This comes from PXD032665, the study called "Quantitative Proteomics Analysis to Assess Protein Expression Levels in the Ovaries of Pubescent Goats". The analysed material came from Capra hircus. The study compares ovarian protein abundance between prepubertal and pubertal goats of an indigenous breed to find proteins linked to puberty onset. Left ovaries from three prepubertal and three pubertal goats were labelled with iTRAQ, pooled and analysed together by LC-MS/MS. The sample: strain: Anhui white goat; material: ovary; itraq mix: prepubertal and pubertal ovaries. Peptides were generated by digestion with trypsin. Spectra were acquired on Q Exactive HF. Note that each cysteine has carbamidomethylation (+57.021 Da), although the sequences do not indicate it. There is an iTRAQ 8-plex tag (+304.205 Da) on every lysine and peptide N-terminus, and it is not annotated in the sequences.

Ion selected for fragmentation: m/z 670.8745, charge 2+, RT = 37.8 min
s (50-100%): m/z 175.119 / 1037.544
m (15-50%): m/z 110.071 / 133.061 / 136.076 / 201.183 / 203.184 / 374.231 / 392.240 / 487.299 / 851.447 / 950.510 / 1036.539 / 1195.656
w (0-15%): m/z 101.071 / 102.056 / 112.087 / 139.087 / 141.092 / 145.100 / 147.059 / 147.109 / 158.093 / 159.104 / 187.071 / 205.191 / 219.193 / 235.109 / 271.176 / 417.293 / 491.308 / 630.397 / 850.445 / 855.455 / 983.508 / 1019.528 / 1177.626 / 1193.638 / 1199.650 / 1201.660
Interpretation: SVSFEQAIR
Estimated probability: 99%
PTMs: only the fixed ones; Calculated mass: 1339.7403 Da; Error: -4.3 ppm; Matched intensity: 28%; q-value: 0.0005; Measured neutral mass: 1339.734 Da; Stretches of unproven order: S3-E5, Q6-I8
Fragment matches: 101.071 -> immonium Q | 102.056 -> immonium E | 112.087 -> immonium R-NH3 | 158.093 -> y1-NH3 | 175.119 -> y1 | 271.176 -> y2-NH3 | 392.240 -> b1 | 487.299 -> y4 | 491.308 -> b2 | 850.445 -> y7 | 1036.539 -> b7-NH3